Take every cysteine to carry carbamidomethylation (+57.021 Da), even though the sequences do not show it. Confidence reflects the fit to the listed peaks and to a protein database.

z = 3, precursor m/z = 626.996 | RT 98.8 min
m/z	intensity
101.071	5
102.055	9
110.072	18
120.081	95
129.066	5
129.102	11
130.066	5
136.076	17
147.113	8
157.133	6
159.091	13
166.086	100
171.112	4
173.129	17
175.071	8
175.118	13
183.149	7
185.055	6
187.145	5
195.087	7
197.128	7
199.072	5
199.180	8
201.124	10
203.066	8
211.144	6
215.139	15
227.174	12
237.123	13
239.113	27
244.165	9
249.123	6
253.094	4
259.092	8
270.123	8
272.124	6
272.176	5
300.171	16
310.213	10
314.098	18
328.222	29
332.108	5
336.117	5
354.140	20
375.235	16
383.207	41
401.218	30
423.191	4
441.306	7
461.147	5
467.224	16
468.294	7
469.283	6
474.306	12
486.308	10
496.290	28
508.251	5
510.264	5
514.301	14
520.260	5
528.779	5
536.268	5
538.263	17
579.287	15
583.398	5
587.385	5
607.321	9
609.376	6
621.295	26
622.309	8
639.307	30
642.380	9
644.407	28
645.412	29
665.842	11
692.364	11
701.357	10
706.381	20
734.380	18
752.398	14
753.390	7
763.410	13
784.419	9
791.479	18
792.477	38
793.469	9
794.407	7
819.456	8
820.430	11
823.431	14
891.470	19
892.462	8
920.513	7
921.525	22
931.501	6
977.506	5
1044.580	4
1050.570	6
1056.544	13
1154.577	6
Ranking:
1) THDLATIAPTTAHALAGAF (99%)
Mods: none
Monoisotopic mass: 1877.9636 Da
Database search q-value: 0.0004
Neutral mass: 1877.966 Da
Cleavage: one end was not made by the enzyme
Peak assignments: 110.072 immonium H; 120.081 immonium F; 166.086 y1; 237.123 y2; 239.113 b2; 354.140 b3; 467.224 b4; 508.251 internal-PTTAH; 510.264 a5; 528.779 y11++; 538.263 b5; 579.287 internal-PTTAHA; 621.295 b6-H2O; 639.307 b6; 665.842 b13++; 701.357 b14++; 734.380 b7-H2O; 752.398 b7; 784.419 b16-H2O++; 823.431 b8; 1056.544 y11

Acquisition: The protease here was trypsin. These are HCD spectra.